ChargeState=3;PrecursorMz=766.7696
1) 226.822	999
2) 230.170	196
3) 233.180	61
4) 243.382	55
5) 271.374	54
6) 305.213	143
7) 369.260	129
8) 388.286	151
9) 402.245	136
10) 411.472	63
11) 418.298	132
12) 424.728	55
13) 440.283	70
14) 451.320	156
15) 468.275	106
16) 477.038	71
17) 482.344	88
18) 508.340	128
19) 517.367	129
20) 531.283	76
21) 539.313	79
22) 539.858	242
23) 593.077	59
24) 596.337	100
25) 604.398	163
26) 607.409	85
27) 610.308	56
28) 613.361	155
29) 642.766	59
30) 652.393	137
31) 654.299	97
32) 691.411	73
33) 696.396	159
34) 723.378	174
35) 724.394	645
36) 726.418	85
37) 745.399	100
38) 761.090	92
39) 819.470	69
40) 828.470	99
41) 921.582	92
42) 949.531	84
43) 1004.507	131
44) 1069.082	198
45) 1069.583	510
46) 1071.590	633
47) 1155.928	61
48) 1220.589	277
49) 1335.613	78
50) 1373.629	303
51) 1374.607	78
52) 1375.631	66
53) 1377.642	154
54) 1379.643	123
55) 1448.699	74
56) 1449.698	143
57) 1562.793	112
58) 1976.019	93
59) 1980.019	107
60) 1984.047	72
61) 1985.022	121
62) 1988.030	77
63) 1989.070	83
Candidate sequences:
  [TMTpro]-K[TMTpro]ILDSESSWIELNR [confident]
PTMs: a TMTpro tag on the N-terminus and a TMTpro tag on K1; Calculated mass: 2297.2876 Da; Mass error: -0.3 ppm; Share of listed intensity explained: 17%; Bond coverage: 8 of 13; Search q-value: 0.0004; From protein: Uncharacterized protein (Bd1797, Q6MM47); Position in protein: 390-403; Protein's organism: Bdellovibrio bacteriovorus; Neutral mass: 2297.287 Da
Peak assignments: 1220.59 = y10; 539.86 = b4(2+); 305.21 = whole tag; 402.25 = y3; 1004.51 = y8; 369.26 = b1(2+); 761.09 = parent-NH3(3+); 482.34 = b3(2+); 726.42 = b8-NH3(2+); 1335.61 = y11; 531.28 = y4; 1448.70 = y12; 691.41 = b7(2+)

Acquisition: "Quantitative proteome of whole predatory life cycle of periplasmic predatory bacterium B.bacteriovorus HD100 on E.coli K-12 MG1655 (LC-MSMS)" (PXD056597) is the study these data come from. Sample origin: Bdellovibrio bacteriovorus HD100. Digestion enzyme: trypsin. Which instrument? Orbitrap Fusion Lumos.